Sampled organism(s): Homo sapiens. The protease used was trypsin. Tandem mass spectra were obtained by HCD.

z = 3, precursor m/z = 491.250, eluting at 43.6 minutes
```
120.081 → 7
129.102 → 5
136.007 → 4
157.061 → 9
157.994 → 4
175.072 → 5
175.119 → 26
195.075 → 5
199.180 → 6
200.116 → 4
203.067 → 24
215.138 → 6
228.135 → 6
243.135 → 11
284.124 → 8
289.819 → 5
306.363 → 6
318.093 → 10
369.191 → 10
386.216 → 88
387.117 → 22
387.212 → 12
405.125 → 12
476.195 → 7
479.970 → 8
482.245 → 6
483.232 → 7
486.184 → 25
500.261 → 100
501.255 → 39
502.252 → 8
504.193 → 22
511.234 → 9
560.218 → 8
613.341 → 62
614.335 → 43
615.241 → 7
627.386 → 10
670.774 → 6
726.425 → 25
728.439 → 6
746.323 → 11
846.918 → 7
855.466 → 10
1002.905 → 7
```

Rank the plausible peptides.
SDDSVIQ[Deamidated]LLNPNR
Reliability: near certain, 99%

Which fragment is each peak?
y4 = 500.261, y3 = 386.216, y5 = 613.341, y1 = 175.119, b5-H2O = 486.184, y6 = 726.425, b2 = 203.067, b4-H2O = 387.117, b5 = 504.193, b4 = 405.125, IQ[Deamidated] internal = 243.135, b7 = 746.323, b3 = 318.093, y3-NH3 = 369.191, y7 = 855.466, y4-NH3 = 483.232, IQ[Deamidated]-CO internal = 215.138, y4-H2O = 482.245, LN internal = 228.135, a2 = 175.072

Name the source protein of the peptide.
Cell adhesion molecule 1 (CADM1, Q9BY67), residues 69 to 81.

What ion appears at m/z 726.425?
The ion y6 accounts for m/z 726.425: the last 6 residues (LLNPNR), charge 1+.

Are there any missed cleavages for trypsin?
Missed sites: 0.

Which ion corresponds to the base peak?
The identity of the m/z 500.261 peak is y4: the last 4 residues (NPNR), charge 1+.